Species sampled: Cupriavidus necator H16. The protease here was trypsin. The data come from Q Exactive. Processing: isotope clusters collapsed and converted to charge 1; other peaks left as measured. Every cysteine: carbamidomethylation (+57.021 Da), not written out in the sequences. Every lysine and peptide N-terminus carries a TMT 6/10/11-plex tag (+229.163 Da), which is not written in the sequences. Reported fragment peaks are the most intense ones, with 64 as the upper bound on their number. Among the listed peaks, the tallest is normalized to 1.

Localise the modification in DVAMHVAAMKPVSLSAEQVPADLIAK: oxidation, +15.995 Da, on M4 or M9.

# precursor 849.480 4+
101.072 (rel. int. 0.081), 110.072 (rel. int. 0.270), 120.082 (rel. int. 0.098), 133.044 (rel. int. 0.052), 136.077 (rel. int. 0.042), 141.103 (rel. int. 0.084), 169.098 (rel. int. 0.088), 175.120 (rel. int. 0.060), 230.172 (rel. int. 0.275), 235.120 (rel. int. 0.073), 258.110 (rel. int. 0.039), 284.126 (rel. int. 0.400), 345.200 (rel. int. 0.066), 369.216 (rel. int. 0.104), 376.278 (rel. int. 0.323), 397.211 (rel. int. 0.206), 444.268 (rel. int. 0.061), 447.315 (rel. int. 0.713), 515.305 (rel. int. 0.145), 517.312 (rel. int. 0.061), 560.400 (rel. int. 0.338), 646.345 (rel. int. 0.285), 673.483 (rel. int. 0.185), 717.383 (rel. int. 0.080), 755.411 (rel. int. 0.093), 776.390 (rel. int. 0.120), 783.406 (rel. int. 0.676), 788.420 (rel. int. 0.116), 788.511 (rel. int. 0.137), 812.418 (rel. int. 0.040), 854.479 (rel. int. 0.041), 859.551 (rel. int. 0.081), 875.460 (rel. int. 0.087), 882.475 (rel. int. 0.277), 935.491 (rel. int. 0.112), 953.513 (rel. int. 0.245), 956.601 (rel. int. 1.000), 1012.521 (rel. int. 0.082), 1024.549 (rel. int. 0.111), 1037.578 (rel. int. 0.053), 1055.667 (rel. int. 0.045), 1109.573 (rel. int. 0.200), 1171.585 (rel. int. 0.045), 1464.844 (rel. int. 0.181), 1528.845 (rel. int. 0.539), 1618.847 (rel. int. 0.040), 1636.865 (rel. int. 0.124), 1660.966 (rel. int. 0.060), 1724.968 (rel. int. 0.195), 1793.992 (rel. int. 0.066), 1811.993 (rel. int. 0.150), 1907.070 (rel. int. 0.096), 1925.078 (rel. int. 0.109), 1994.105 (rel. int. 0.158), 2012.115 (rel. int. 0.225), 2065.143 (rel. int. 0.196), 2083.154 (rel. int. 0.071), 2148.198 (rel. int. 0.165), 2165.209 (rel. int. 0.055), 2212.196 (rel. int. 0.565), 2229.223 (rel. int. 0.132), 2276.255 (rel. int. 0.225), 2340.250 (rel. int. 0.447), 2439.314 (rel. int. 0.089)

With the modification on M9 there is a fit to b4 at 646.345, b5 at 783.406 and b6 at 882.475; with it on M4 there is not. The modification sits at M9, so the peptide is DVAMHVAAM(ox)KPVSLSAEQVPADLIAK.

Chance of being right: 99%
Assignments:
y1	376.278
y2	447.315
y3	560.400
y4	673.483
y5	788.511
y6	859.551
y7	956.601
y8	1055.667
b1	345.200
b2	444.268
b3	515.305
b4	646.345
b5	783.406
b6	882.475
b7	953.513
b8	1024.549
b9	1171.585
b10	1528.845
b12	1724.968
b13	1811.993
b14	1925.078
b15	2012.115
b16	2083.154
b17	2212.196
b18	2340.250
b19	2439.314
b10-CH4SO	1464.844
b12-CH4SO	1660.966
b12-NH3(2+)	854.479
b13-H2O	1793.992
b14-H2O	1907.070
b15-H2O	1994.105
b16-H2O	2065.143
b17-CH4SO	2148.198
b18-CH4SO	2276.255
a5	755.411
internal PA-CO	141.103
internal PA	169.098
internal EQ	258.110
internal PAD	284.126
internal PADL	397.211
imm(Q)	101.072
imm(H)	110.072
tag ion	230.172